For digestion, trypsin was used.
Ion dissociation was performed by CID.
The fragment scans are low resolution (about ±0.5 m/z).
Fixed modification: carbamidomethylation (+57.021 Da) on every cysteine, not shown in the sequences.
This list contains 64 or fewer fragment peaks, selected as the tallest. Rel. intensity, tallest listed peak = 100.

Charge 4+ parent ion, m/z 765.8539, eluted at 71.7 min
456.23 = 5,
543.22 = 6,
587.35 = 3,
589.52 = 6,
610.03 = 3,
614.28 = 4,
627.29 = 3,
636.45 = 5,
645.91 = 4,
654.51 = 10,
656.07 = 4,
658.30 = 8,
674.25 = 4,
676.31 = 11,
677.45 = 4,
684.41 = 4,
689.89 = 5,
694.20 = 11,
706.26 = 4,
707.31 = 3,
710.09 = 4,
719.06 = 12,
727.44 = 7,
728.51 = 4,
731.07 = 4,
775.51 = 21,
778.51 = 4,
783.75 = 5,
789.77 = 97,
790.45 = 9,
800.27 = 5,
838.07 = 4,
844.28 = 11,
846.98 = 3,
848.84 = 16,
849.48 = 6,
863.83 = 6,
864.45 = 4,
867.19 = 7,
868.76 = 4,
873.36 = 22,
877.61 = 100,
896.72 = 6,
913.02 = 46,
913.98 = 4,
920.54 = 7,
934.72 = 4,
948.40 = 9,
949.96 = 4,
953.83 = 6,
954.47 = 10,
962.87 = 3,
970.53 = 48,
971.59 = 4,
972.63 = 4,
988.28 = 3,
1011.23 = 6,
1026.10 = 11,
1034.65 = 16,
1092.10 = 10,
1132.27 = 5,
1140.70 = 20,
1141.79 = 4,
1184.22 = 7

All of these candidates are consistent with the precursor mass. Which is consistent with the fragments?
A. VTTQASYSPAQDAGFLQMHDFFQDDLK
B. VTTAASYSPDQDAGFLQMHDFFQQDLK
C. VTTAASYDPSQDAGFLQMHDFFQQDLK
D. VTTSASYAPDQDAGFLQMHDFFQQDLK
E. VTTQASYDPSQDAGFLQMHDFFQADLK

Selected: B, VTTAASYSPDQDAGFLQMHDFFQQDLK. Matched fragment ions of the b and y series: 6 for A, 25 for B, 22 for C, 20 for D and 8 for E.

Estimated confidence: 0.99
Fragment assignments: y14(2+) (877.61); y20(3+) (789.77); y16(2+) (970.53); y15(2+) (913.02); y22(3+) (873.36); y12(2+) (775.51); y19(2+) (1140.70); y17(2+) (1034.65); y13(2+) (848.84); y11(2+) (719.06); b7 (694.20); y21(3+) (844.28); b7-H2O (676.31); y25(3+) (954.47); b13(2+) (654.51); y18(2+) (1092.10); y20(2+) (1184.22); y6 (778.51); b7-H2O iso1 (677.45)